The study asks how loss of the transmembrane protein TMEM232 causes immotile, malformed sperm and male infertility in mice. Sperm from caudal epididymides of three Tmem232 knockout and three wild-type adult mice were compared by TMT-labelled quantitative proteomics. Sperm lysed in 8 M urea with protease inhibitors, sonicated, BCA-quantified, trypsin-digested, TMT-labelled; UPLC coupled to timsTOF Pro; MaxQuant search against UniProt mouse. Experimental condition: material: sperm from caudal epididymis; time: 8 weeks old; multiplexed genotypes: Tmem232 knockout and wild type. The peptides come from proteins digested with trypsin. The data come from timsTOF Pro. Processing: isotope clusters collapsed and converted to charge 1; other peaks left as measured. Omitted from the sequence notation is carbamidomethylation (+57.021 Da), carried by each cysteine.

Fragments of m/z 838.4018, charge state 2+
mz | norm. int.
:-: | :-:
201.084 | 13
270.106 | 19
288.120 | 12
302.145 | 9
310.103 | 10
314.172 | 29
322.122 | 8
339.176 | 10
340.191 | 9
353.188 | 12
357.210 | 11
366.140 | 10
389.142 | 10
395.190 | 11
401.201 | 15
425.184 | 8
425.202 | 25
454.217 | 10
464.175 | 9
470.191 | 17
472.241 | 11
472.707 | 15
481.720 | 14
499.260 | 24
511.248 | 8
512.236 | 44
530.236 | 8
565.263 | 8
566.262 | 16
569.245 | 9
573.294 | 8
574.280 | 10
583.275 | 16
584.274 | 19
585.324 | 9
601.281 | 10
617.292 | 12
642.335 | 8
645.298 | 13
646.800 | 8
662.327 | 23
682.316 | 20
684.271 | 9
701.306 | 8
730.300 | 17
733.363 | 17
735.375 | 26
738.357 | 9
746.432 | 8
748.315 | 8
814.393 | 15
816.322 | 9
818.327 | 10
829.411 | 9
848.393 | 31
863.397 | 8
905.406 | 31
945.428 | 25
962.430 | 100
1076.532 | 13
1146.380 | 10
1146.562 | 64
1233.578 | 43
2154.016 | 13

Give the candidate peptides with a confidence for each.
EAIESAIGGN[+0.9840]AYQHSK
Estimated confidence: 99%

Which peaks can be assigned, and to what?
b2	201.084
int(ESA-18)	270.106
int(ESA)	288.120
b3	314.172
y3-18	353.188
int(AIES)	401.201
b4-18	425.202
y9-18(2+)	472.707
y9(2+)	481.720
y4	499.260
b5-18	512.236
b5	530.236
y11-17(2+)	565.263
b6-18	583.275
b6	601.281
y12(2+)	617.292
y5-17	645.298
y5	662.327
y6	733.363
y14(2+)	738.357
prec-18(2+)	829.411
y7	848.393
y8	905.406
y9	962.430
y11	1146.562
y12	1233.578

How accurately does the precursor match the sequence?
Theoretical m/z = 838.3997, thus error = +2.5 ppm.

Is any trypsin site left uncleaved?
There are none.